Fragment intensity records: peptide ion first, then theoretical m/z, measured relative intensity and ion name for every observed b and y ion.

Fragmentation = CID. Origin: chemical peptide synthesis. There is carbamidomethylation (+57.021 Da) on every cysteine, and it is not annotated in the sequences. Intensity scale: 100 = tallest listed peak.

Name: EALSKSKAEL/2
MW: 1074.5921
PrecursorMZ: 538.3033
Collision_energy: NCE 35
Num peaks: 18
201.087 6 b_2
314.171 1 b_3
372.716 2 b_7 2+
381.721 3 y_7 2+
401.203 1 b_4
408.235 1 b_8 2+
438.263 13 y_8 2+
460.277 2 y_4
472.756 13 b_9 2+
473.782 10 y_9 2+
529.298 100 b_5
547.309 6 y_5
616.330 1 b_6
675.404 4 y_6
744.425 6 b_7
762.436 10 y_7
815.462 2 b_8
875.520 5 y_8

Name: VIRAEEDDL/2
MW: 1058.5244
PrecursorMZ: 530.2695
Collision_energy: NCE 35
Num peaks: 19
213.160 6 b_2
247.129 13 y_2
349.695 3 b_6 2+
362.156 5 y_3
369.261 21 b_3
407.209 8 b_7 2+
424.193 1 y_7 2+
440.298 5 b_4
464.722 100 b_8 2+
480.735 5 y_8 2+
491.198 16 y_4
569.341 21 b_5
620.241 4 y_5
691.278 14 y_6
698.383 25 b_6
813.410 34 b_7
847.379 26 y_7
928.437 61 b_8
960.463 1 y_8

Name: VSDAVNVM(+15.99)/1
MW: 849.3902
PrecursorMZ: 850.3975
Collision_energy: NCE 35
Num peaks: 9
265.122 2 y_2
373.172 6 b_4
379.165 26 y_3
472.240 7 b_5
478.233 8 y_4
549.270 4 y_5
586.283 38 b_6
664.297 3 y_6
685.352 100 b_7

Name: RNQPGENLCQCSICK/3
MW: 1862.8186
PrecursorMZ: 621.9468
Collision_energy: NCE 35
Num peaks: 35
248.635 1 b_4 2+
271.151 3 b_2
307.143 33 y_2
334.149 3 y_5 2+
341.667 7 b_6 2+
398.688 19 b_7 2+
399.210 50 b_3
420.228 13 y_3
455.230 100 b_8 2+
478.193 40 y_7 2+
496.263 1 b_4
507.260 36 y_4
534.735 60 y_8 2+
553.284 7 b_5
591.757 39 y_9 2+
599.275 37 b_10 2+
656.278 4 y_10 2+
667.290 40 y_5
679.290 39 b_11 2+
682.327 20 b_6
684.789 4 y_11 2+
722.806 17 b_12 2+
733.315 64 y_12 2+
779.348 60 b_13 2+
795.349 59 y_6
796.370 50 b_7
797.345 23 y_13 2+
854.366 4 y_14 2+
859.364 91 b_14 2+
909.454 23 b_8
955.379 64 y_7
1068.464 7 y_8
1069.484 7 b_9
1182.506 4 y_9
1197.543 3 b_10

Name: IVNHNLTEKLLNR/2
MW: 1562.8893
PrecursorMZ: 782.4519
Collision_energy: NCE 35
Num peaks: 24
289.162 5 y_2
402.246 14 y_3
437.261 5 y_7 2+
464.262 7 b_4
515.330 21 y_4
550.825 7 y_9 2+
578.305 19 b_5
619.354 51 y_10 2+
643.425 37 y_5
676.376 100 y_11 2+
691.389 19 b_6
695.396 2 b_12 2+
725.910 26 y_12 2+
772.468 14 y_6
873.515 44 y_7
921.479 14 b_8
986.599 35 y_8
1049.574 9 b_9
1100.642 53 y_9
1162.658 5 b_10
1237.701 9 y_10
1275.742 7 b_11
1351.744 7 y_11
1389.785 5 b_12

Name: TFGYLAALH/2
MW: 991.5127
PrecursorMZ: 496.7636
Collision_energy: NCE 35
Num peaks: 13
156.077 1 y_1
249.123 24 b_2
269.161 1 y_2
306.145 5 b_3
340.198 6 y_3
411.235 15 y_4
446.240 3 y_8 2+
469.208 12 b_4
524.319 23 y_5
582.292 6 b_5
653.329 3 b_6
687.382 6 y_6
744.404 100 y_7

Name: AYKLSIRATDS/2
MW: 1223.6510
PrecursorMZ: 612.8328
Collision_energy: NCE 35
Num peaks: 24
235.108 2 b_2
322.124 1 y_3
338.705 1 b_6 2+
363.203 6 b_3
375.193 2 y_7 2+
393.162 3 y_4
416.756 3 b_7 2+
431.735 1 y_8 2+
452.274 3 b_8 2+
476.287 34 b_4
495.783 74 y_9 2+
502.798 10 b_9 2+
549.263 15 y_5
560.311 100 b_10 2+
563.319 9 b_5
577.314 20 y_10 2+
662.347 15 y_6
676.403 4 b_6
749.379 81 y_7
832.504 7 b_7
862.463 80 y_8
903.541 4 b_8
990.558 12 y_9
1004.589 2 b_9